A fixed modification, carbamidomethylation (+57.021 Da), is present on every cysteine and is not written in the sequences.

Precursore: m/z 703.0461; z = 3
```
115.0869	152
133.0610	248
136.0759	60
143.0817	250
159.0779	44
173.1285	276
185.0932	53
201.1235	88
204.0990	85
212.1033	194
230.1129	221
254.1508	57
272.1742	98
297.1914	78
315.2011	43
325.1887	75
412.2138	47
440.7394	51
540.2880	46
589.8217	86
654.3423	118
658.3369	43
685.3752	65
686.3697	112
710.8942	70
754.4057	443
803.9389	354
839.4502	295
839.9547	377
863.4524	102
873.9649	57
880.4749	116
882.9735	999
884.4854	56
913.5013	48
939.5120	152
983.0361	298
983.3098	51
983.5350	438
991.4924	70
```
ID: AASISAVSLEVAQPGPSNRPR (99%)
PTMs: none
Mass error: -0.8 ppm
Share of listed intensity explained: 85%
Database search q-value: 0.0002
Specificity: one end was not made by the enzyme
Order taken from the database: A12-Q13, P14-R19, P20-R21
Interpreted peaks:
ion	m/z
a_2	115.0869
b_2	143.0817
internal AS	159.0779
internal SI-CO	173.1285
internal PS	185.0932
internal SI	201.1235
b_3-H2O	212.1033
b_3	230.1129
y_2	272.1742
b_4-H2O	325.1887
b_5-H2O	412.2138
y_8²⁺	440.7394
y_10²⁺	540.2880
y_11²⁺	589.8217
y_12²⁺	654.3423
y_13²⁺	710.8942
y_14²⁺	754.4057
y_15²⁺	803.9389
y_16²⁺	839.4502
y_16²⁺ M+1	839.9547
y_8-NH3	863.4524
y_17-H2O²⁺	873.9649
y_8	880.4749
y_17²⁺	882.9735
y_18²⁺	939.5120
y_19²⁺	983.0361
y_19²⁺ M+1	983.5350
y_9-NH3	991.4924

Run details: In terms of species, the sample is from Homo sapiens. Sample details: material: laser-microdissected kidney biopsy tissue (FFPE); clinical group: idiopathic nephrotic syndrome. The digesting enzyme was trypsin. Setup: Orbitrap Exploris 480, HCD.